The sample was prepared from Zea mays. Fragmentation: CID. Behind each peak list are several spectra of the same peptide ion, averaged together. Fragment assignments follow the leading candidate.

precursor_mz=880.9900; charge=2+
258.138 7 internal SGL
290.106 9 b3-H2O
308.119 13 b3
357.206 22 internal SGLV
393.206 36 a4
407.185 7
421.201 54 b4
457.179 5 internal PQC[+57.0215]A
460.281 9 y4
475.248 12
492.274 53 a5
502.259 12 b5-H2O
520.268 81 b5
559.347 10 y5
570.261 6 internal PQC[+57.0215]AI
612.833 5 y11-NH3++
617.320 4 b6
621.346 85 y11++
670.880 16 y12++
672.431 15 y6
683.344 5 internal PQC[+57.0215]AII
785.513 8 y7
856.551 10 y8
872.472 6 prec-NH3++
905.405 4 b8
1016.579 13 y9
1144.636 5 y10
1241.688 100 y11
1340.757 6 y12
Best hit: YSGLVPQC[+57.0215]AIIVATIR
Posterior probability: 0.99
Mods: carbamidomethylation on C8
Chemical formula: C79H133N21O22S
Bonds covered: 10 of 15